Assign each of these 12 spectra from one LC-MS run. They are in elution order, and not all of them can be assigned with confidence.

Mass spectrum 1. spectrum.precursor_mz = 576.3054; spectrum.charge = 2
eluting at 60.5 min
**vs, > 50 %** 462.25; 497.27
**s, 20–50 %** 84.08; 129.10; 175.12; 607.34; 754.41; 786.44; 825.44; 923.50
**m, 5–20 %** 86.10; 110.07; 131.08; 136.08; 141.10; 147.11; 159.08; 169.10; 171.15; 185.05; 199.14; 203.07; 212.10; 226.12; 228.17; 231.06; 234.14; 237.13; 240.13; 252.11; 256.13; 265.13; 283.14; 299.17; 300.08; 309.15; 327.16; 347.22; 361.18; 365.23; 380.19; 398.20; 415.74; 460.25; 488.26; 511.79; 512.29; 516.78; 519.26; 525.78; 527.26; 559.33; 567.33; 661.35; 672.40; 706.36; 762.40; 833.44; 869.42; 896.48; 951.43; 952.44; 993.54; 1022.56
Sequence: TGPAAFSTK[Carbamidomethyl]SK [likely, 70%]
Assignments: 147.11 [y1] | 234.14 [y2] | 607.34 [y5] | 754.41 [y6] | 825.44 [y7] | 896.48 [y8] | 497.27 [y9++] | 525.78 [y10++] | 159.08 [b2] | 256.13 [b3] | 327.16 [b4] | 398.20 [b5] | 129.10 [y1-H2O] | 488.26 [y9-H2O++] | 309.15 [b4-H2O] | 380.19 [b5-H2O] | 527.26 [b6-H2O] | 131.08 [a2] | 299.17 [a4] | 226.12 [internal GPA] | 240.13 [internal PAA] | 84.08 [Imm-K-NH3]

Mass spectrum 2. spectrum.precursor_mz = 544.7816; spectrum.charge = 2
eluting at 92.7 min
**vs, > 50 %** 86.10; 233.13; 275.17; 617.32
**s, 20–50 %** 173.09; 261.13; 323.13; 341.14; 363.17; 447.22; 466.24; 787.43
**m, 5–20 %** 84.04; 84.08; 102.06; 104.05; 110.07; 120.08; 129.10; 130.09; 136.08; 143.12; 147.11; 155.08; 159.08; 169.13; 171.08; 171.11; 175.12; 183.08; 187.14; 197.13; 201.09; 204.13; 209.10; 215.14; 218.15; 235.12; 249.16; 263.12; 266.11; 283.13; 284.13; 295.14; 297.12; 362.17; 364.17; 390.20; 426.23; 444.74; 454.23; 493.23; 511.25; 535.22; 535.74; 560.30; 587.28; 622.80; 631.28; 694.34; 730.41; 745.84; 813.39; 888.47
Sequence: EATGLGLGD[Carbamidomethyl]AK [likely, 70%]
Assignments: 147.11 [y1] | 218.15 [y2] | 390.20 [y3] | 447.22 [y4] | 560.30 [y5] | 617.32 [y6] | 730.41 [y7] | 787.43 [y8] | 888.47 [y9] | 444.74 [y9++] | 201.09 [b2] | 129.10 [y1-H2O] | 130.09 [y1-NH3] | 183.08 [b2-H2O] | 284.13 [b3-H2O] | 341.14 [b4-H2O] | 454.23 [b5-H2O] | 511.25 [b6-H2O] | 102.06 [a1] | 173.09 [a2] | 143.12 [internal GL-CO] | 159.08 [internal TG] | 171.11 [internal GL] | 84.04 [Imm-E-H2O] | 84.08 [Imm-K-NH3] | 86.10 [Imm-L/I]

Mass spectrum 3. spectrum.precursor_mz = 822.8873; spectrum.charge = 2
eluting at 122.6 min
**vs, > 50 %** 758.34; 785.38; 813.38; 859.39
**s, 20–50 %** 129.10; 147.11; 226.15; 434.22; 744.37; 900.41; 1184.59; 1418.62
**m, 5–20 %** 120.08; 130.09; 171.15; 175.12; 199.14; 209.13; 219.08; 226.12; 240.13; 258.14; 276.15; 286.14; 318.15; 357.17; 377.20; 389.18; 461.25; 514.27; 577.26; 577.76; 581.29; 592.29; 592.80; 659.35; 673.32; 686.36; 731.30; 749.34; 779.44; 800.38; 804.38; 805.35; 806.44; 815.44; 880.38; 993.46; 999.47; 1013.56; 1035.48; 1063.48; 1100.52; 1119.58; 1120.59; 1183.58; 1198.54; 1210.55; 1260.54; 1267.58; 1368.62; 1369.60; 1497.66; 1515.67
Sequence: not identified

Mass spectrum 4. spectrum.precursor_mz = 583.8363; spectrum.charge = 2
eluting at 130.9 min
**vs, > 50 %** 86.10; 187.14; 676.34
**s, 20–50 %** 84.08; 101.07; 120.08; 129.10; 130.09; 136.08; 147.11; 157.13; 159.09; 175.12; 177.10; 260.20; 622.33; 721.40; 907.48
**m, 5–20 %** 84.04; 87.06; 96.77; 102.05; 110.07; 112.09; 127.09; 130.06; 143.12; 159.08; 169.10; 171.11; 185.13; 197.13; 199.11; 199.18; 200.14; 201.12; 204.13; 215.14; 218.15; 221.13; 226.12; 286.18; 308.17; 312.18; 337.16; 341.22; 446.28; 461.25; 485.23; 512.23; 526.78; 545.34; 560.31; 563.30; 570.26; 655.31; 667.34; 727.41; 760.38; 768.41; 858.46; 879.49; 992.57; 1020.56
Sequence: [Carbamidomethyl]-RPVPDVWLK [unlikely, 25%]; alternatively RPVPD[Carbamidomethyl]VWLK [unlikely, 20%]
The site of the modification is ambiguous.
Assignments under the best match: 147.11 [y1] | 260.20 [y2] | 446.28 [y3] | 545.34 [y4] | 622.33 [b5] | 721.40 [b6] | 907.48 [b7] | 1020.56 [b8] | 129.10 [y1-H2O] | 130.09 [y1-NH3] | 879.49 [a7] | 992.57 [a8] | 84.08 [Imm-K-NH3] | 86.10 [Imm-L/I] | 112.09 [Imm-R-NH3] | 159.09 [Imm-W]

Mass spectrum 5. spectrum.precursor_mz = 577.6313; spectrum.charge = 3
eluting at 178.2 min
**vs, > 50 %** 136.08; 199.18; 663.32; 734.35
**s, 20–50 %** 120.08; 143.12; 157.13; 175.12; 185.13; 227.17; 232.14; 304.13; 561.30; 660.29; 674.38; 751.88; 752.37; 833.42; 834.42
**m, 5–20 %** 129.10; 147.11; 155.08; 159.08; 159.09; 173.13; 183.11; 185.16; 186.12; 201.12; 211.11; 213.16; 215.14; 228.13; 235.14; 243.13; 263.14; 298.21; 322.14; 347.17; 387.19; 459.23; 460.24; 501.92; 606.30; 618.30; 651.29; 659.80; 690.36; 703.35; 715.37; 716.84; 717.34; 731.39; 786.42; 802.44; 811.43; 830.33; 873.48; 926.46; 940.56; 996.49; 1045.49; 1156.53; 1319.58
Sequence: INPGLFVFDKPDPDR via the M+1 peak [possible, 45%]
Assignments: 175.12 [y1] | 387.19 [y3] | 618.30 [y10++] | 703.35 [y12++] | 751.88 [y13++] | 228.13 [b2] | 211.11 [b2-NH3] | 120.08 [Imm-F]

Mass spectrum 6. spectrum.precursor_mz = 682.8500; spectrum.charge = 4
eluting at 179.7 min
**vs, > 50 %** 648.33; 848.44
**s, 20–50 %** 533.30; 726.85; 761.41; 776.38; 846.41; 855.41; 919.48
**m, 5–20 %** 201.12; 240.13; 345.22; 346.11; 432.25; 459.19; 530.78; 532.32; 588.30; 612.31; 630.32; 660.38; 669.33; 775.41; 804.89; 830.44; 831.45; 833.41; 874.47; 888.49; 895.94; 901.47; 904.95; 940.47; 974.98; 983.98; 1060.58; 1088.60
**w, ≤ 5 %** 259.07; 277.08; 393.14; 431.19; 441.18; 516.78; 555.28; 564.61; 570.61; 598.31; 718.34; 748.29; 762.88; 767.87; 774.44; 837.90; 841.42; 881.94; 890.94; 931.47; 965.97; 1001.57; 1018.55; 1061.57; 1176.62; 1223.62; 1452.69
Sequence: IKRPESYWYNDVGTVASIDTSGIR via the M+1 peak [confident, 99%]
Mods: none; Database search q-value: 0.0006
Assignments: 345.22 [y3] | 432.25 [y4] | 533.30 [y5] | 648.33 [y6] | 761.41 [y7] | 848.44 [y8] | 919.48 [y9] | 1018.55 [y10] | 1176.62 [y12] | 874.47 [b7] | 530.78 [b8++] | 1223.62 [b9] | 612.31 [b9++] | 669.33 [b10++] | 1452.69 [b11] | 726.85 [b11++] | 776.38 [b12++] | 804.89 [b13++] | 855.41 [b14++] | 570.61 [b14+++] | 904.95 [b15++] | 940.47 [b16++] | 983.98 [b17++] | 630.32 [y6-H2O] | 830.44 [y8-H2O] | 901.47 [y9-H2O] | 718.34 [b11-NH3++] | 767.87 [b12-NH3++] | 846.41 [b14-H2O++] | 895.94 [b15-H2O++] | 931.47 [b16-H2O++] | 974.98 [b17-H2O++] | 201.12 [internal TV] | 393.14 [internal YND]

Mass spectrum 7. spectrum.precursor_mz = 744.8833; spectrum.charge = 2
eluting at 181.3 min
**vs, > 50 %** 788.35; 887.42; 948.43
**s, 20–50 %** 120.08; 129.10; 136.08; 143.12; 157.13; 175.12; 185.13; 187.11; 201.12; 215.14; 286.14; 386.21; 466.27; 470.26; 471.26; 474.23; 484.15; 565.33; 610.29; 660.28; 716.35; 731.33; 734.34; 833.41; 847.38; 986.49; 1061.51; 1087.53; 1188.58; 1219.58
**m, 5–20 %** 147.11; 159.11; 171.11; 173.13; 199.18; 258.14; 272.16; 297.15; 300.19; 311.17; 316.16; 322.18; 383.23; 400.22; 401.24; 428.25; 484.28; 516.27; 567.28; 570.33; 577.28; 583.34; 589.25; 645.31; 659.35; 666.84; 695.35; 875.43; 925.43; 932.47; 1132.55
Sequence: VGLSALTMAEH[Carbamidomethyl]FR [likely, 75%]
Assignments: 175.12 [y1] | 322.18 [y2] | 516.27 [y3] | 645.31 [y4] | 716.35 [y5] | 847.38 [y6] | 948.43 [y7] | 1061.51 [y8] | 1132.55 [y9] | 1219.58 [y10] | 610.29 [y10++] | 666.84 [y11++] | 695.35 [y12++] | 428.25 [b5] | 129.10 [a2] | 258.14 [internal GLS] | 272.16 [internal LSA] | 120.08 [Imm-F]

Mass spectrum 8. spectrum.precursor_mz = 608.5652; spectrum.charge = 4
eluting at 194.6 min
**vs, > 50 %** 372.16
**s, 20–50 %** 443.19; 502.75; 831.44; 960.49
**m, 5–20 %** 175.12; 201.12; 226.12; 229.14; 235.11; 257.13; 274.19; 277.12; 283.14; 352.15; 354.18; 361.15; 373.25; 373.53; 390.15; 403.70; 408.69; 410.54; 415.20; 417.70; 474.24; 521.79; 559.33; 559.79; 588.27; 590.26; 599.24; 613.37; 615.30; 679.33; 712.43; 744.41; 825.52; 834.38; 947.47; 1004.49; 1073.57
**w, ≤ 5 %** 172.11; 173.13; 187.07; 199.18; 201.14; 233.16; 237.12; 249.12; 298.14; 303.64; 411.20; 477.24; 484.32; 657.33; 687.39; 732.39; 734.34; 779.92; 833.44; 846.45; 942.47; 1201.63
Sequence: HDHPFSLLGPQQLESGQWVVR via the M+1 peak [confident, 99%]
Mods: none; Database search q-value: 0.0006
Assignments: 175.12 [y1] | 274.19 [y2] | 373.25 [y3] | 559.33 [y4] | 687.39 [y5] | 744.41 [y6] | 831.44 [y7] | 960.49 [y8] | 1073.57 [y9] | 1201.63 [y10] | 390.15 [b3] | 361.15 [b6++] | 834.38 [b7] | 417.70 [b7++] | 947.47 [b8] | 474.24 [b8++] | 1004.49 [b9] | 502.75 [b9++] | 615.30 [b11++] | 410.54 [b11+++] | 679.33 [b12++] | 942.47 [y8-H2O] | 352.15 [b6-H2O++] | 408.69 [b7-H2O++] | 173.13 [internal SL-CO] | 201.12 [internal SL] | 226.12 [internal PQ] | 235.11 [internal FS] | 283.14 [internal GPQ] | 354.18 [internal PQQ] | 411.20 [internal GPQQ]

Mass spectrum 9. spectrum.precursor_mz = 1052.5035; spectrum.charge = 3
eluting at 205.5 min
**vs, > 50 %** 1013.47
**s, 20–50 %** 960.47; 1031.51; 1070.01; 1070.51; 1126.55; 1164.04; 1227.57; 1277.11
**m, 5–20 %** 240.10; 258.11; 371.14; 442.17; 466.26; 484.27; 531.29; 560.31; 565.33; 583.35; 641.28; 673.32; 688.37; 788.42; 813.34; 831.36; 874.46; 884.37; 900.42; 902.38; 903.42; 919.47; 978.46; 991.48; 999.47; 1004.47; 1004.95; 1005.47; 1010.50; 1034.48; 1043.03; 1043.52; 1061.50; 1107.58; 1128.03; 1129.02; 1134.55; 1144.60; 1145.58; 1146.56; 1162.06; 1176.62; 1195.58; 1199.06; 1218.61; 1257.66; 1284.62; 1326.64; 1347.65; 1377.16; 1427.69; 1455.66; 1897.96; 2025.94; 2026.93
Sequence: EQMAEELALLPEGTSVMEGQHVENQLDR via the M+2 peak [probable, 90%]
Mods: none; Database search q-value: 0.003
Assignments: 531.29 [y4] | 1010.50 [y8] | 1195.58 [y10] | 1455.66 [y12] | 900.42 [y16++] | 2025.94 [y18] | 1013.47 [y18++] | 1070.01 [y19++] | 1126.55 [y20++] | 1162.06 [y21++] | 1218.61 [y22++] | 1347.65 [y24++] | 258.11 [b2] | 831.36 [b7] | 902.38 [b8] | 1004.47 [y18-H2O++] | 1004.95 [y18-NH3++] | 1061.50 [y19-NH3++] | 240.10 [b2-H2O] | 371.14 [b3-H2O] | 442.17 [b4-H2O] | 813.34 [b7-H2O] | 884.37 [b8-H2O] | 1070.51 [y19++ iso1] | 2026.93 [y18 iso1]

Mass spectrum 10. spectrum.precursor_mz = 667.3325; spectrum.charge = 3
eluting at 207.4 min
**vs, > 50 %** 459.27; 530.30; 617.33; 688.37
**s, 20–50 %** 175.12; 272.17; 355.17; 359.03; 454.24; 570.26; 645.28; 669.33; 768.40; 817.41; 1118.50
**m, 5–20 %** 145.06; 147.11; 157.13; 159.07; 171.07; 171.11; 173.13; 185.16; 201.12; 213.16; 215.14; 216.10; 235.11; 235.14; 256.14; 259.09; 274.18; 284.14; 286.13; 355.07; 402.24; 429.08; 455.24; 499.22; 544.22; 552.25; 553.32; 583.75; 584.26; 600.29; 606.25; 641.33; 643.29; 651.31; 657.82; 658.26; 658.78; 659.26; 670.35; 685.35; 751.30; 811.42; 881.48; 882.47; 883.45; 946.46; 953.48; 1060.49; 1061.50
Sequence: SGAPWAVVLGDEEASAGQVR via the M+1 peak [confident, 99%]
Mods: none; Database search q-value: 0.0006
Assignments: 175.12 [y1] | 274.18 [y2] | 402.24 [y3] | 459.27 [y4] | 530.30 [y5] | 617.33 [y6] | 688.37 [y7] | 817.41 [y8] | 946.46 [y9] | 1118.50 [y11] | 145.06 [b2] | 216.10 [b3] | 570.26 [b6] | 669.33 [b7] | 768.40 [b8] | 881.48 [b9] | 883.45 [y17-H2O++] | 552.25 [b6-H2O] | 159.07 [internal AS] | 171.11 [internal AV] | 185.16 [internal VL-CO] | 213.16 [internal VL] | 256.14 [internal PW-CO] | 259.09 [internal EE] | 284.14 [internal PW] | 355.17 [internal APW] | 454.24 [internal PWAV]

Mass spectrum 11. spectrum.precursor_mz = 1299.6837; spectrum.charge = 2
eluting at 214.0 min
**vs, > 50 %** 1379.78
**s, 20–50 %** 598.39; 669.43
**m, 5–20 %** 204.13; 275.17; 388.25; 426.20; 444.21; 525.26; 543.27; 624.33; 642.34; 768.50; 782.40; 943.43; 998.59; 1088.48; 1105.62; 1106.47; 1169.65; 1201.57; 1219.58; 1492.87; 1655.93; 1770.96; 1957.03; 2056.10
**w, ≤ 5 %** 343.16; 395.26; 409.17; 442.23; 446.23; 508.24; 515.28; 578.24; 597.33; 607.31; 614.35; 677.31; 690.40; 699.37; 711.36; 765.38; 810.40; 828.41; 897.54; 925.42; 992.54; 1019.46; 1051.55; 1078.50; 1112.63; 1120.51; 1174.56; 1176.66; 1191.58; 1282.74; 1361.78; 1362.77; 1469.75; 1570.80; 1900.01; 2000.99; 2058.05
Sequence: not identified

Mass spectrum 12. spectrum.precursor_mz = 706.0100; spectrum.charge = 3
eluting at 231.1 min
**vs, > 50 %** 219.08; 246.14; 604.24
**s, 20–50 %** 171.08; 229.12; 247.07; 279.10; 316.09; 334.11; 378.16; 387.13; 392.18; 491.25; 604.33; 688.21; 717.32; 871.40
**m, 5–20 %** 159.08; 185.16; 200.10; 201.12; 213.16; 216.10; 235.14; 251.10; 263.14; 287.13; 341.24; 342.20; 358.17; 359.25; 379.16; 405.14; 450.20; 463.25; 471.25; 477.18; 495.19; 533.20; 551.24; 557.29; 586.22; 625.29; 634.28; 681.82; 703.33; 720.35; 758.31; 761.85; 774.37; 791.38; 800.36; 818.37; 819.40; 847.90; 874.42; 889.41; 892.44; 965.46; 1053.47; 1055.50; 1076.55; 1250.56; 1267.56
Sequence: DMSAQALTAYNTLLDYVIN [confident, 99%]
Mods: none; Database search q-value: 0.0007; Specificity: one end was not made by the enzyme
Assignments: 246.14 [y2] | 247.07 [b2] | 334.11 [b3] | 405.14 [b4] | 533.20 [b5] | 604.24 [b6] | 717.32 [b7] | 818.37 [b8] | 889.41 [b9] | 1267.56 [b12] | 229.12 [y2-NH3] | 491.25 [y4-NH3] | 316.09 [b3-H2O] | 387.13 [b4-H2O] | 586.22 [b6-H2O] | 800.36 [b8-H2O] | 871.40 [b9-H2O] | 219.08 [a2] | 159.08 [internal SA] | 185.16 [internal VI-CO] | 200.10 [internal AQ] | 213.16 [internal VI] | 216.10 [internal NT] | 235.14 [internal YV-CO] | 251.10 [internal DY-CO] | 263.14 [internal YV] | 279.10 [internal DY] | 287.13 [internal SAQ] | 342.20 [internal LLD] | 358.17 [internal SAQA] | 378.16 [internal DYV] | 392.18 [internal LDY] | 450.20 [internal TAYN]

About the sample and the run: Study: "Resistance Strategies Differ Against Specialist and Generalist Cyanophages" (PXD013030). The sample: organism: Synechococcus; treatment: cyanophage infection. Digestion was done with trypsin. Instrument = Q Exactive; fragmentation = HCD.